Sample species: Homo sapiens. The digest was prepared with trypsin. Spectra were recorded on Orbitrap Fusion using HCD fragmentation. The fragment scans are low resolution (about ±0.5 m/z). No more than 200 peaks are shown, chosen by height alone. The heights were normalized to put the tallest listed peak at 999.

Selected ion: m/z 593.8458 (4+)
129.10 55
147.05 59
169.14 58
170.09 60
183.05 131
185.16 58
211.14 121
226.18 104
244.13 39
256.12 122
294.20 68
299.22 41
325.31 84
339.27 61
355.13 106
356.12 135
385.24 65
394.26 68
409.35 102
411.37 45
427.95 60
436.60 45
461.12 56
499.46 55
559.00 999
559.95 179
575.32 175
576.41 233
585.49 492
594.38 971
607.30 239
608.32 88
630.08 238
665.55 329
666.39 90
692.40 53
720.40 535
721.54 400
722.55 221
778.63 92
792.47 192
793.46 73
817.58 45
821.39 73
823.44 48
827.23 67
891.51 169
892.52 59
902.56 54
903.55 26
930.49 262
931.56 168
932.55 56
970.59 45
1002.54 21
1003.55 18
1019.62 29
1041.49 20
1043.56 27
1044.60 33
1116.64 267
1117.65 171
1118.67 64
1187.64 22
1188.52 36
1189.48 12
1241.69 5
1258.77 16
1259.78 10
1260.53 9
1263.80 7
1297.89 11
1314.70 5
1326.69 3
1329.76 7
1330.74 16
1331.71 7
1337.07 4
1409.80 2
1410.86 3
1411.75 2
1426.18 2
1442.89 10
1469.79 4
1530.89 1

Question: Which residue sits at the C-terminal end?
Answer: It is lysine (K).

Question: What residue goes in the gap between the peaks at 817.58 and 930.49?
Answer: The gap equals 112.91 and corresponds to leucine or isoleucine (L/I), which has a residue mass of 113.08.

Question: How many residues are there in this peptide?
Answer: It contains 22 residues.

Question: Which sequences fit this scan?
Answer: KDYSLLPLLAAAPQVGEKIAFK
Probability correct: 99%

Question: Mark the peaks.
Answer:
129.10,y1-H2O
147.05,y1
183.05,y3^2+
226.18,b2-H2O
244.13,b2
294.20,y2
409.35,b7^2+
559.00,y10^2+
585.49,y11-H2O^2+
607.30,b5
608.32,b5 isotope
630.08,y12^2+
665.55,y13^2+
692.40,a6
720.40,b6
778.63,y15^2+
792.47,y7
793.46,y7 isotope
817.58,b7
827.23,y16^2+
891.51,y8
892.52,y8 isotope
902.56,a8
930.49,b8
931.56,b8 isotope
1002.54,y9-NH3
1019.62,y9
1043.56,b9
1116.64,y10
1117.65,y10 isotope
1187.64,y11
1258.77,y12
1259.78,y12 isotope
1329.76,y13
1442.89,y14